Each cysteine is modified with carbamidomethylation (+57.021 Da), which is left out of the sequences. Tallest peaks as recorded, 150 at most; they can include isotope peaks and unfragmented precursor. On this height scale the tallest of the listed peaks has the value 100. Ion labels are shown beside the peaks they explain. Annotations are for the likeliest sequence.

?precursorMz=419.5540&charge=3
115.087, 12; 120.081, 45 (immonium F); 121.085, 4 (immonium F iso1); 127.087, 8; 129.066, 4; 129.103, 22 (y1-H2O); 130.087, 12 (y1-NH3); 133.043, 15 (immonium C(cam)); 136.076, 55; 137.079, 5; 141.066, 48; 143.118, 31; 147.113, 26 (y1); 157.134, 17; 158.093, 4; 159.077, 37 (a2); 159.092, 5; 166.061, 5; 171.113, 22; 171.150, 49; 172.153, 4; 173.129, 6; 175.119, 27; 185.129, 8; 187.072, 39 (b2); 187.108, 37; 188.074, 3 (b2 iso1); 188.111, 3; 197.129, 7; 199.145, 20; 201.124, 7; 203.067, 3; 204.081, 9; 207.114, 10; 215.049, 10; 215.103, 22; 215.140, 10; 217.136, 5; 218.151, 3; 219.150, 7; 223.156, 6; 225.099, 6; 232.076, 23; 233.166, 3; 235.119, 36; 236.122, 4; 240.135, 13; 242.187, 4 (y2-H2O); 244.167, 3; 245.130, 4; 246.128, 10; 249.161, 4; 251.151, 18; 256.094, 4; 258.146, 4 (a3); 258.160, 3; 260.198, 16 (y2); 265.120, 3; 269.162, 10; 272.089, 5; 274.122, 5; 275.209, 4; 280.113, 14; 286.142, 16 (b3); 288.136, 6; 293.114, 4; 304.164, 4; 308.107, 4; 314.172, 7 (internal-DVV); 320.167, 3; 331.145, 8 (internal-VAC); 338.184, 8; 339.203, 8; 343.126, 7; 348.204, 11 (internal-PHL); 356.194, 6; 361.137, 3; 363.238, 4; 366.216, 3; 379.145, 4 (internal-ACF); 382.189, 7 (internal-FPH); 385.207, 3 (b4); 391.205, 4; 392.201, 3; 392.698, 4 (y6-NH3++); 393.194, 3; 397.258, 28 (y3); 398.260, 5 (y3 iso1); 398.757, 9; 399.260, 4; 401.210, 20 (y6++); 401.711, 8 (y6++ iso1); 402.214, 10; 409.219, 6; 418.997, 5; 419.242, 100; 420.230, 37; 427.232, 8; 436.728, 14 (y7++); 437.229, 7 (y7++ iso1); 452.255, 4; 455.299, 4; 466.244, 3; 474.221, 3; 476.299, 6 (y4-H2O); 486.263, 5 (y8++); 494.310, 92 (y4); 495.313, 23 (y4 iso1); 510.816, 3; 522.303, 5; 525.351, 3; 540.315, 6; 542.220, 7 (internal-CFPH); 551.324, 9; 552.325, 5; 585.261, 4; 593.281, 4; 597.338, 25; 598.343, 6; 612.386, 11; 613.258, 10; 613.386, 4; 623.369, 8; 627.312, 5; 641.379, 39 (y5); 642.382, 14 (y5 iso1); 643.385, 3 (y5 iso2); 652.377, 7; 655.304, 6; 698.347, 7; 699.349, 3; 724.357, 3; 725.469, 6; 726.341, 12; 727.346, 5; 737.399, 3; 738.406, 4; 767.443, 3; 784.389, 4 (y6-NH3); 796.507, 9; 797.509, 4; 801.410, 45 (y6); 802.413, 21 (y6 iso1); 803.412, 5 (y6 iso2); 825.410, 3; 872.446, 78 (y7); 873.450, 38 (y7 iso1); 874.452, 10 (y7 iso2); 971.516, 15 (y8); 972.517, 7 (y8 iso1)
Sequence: ADVVACFPHLK
ID confidence: high, 99%
Alternative assignments: none close
Elemental formula: C57H89N15O15S | Backbone bonds with an ion: 9 of 10 | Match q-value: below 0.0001 | From protein: Uncharacterized protein At2g23090 (At2g23090, O64818) | Protein's organism: Arabidopsis thaliana | Observed mass: 1255.640 Da | Stretches of unproven order: A1-D2

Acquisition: The sample was prepared from Arabidopsis thaliana. The digesting enzyme was trypsin. MS2 spectra: HCD, acquired on Orbitrap Fusion Lumos.